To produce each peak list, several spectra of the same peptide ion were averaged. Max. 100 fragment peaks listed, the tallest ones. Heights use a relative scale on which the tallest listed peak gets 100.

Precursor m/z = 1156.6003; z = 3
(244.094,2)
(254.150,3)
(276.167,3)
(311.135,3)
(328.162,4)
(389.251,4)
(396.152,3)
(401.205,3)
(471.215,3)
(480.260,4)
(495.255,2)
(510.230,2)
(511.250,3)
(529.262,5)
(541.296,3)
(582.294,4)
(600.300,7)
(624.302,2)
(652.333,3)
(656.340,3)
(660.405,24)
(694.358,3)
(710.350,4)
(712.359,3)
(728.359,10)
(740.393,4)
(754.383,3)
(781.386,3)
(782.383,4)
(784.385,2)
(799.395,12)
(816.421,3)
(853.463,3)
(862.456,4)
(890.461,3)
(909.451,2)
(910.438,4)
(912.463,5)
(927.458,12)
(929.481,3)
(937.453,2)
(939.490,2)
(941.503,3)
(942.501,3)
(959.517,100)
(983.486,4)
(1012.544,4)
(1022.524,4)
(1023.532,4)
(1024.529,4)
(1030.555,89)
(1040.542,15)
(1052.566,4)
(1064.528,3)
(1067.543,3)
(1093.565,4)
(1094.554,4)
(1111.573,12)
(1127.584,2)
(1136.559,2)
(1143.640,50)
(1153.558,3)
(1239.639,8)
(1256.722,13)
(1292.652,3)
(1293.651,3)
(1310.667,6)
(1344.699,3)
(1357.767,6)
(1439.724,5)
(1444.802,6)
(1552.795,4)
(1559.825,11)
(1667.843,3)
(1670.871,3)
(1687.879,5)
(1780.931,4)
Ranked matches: {"ASLEQAQAQLAQAELN[+0.9840]LQDSTLIAPSDGTLLTR": "confident, 99%"}
Formula: C147H247N41O55
Calculated monoisotopic mass: 3466.7791 Da
Explained intensity: 85%
Bond coverage: 25 of 32
Protein match: UPF0194 membrane protein YbhG (ybhG, P75777)
Protein's organism: Escherichia coli
Residues the ladder does not order: A1-E4, S26-D27, G28-L30, T32-R33
Fragment assignments: 244.09 -> int(QD); 254.15 -> b3-H2O; 276.17 -> y2; 328.16 -> int(QAQ); 389.25 -> y3; 401.21 -> b4; 480.26 -> y9++; 511.25 -> b5-H2O; 529.26 -> b5; 582.29 -> b6-H2O; 600.30 -> b6; 660.41 -> y6; 710.35 -> b7-H2O; 728.36 -> b7; 781.39 -> b8-H2O; 799.40 -> b8; 862.46 -> y8; 909.45 -> b9-H2O; 910.44 -> b9-NH3; 927.46 -> b9; 941.50 -> y9-H2O; 942.50 -> y9-NH3; 959.52 -> y9; 1012.54 -> y10-H2O; 1022.52 -> b10-H2O; 1023.53 -> b10-H2O 13C; 1024.53 -> b10-H2O 13C2; 1030.56 -> y10; 1040.54 -> b10; 1093.57 -> b11-H2O; 1094.55 -> b11-NH3; 1111.57 -> b11; 1143.64 -> y11; 1239.64 -> b12; 1256.72 -> y12; 1292.65 -> b13-H2O; 1293.65 -> b13-NH3; 1310.67 -> b13; 1357.77 -> y13; 1439.72 -> b14; 1444.80 -> y14; 1552.80 -> b15; 1559.83 -> y15; 1667.84 -> b16; 1670.87 -> y16-NH3; 1687.88 -> y16; 1780.93 -> b17

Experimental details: Source organism: Escherichia coli. Fragmentation = HCD.